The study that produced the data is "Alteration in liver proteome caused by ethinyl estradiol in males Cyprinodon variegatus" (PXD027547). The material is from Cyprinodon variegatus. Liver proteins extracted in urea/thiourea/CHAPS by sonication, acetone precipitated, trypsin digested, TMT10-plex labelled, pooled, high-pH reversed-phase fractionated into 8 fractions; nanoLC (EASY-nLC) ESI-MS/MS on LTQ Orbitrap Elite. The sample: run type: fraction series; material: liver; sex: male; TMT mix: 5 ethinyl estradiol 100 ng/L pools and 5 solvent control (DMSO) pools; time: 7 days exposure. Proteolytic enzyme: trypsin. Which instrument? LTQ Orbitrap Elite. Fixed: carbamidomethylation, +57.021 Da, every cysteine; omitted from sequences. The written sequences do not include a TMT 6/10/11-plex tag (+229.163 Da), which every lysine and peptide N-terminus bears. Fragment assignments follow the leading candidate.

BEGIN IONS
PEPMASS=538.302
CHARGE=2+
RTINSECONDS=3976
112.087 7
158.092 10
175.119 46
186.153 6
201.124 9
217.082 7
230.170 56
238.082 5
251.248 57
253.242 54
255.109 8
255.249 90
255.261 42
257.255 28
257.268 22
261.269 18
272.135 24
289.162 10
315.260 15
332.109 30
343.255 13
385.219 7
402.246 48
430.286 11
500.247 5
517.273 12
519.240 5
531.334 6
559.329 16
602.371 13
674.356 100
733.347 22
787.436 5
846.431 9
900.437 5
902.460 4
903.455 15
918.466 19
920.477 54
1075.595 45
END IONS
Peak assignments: {"175.119": "y1", "289.162": "y2", "402.246": "y3", "517.273": "y4", "733.347": "y6", "343.255": "b1", "430.286": "b2", "559.329": "b3", "674.356": "b4", "787.436": "b5", "158.092": "y1-NH3", "272.135": "y2-NH3", "385.219": "y3-NH3", "500.247": "y4-NH3", "315.260": "a1", "531.334": "a3", "1075.595": "prec", "332.109": "int. SED", "112.087": "Imm-R-NH3", "230.170": "tag ion"}
Rank 1: ISEDINR (prob. 99%)
Modified residues: only the fixed ones | Molecular formula: C42[13C]4H79N12[15N]O16 | Explained intensity: 51% | Bonds covered: 6 of 6 | Neutral mass: 1074.589 Da | Stretches of unproven order: none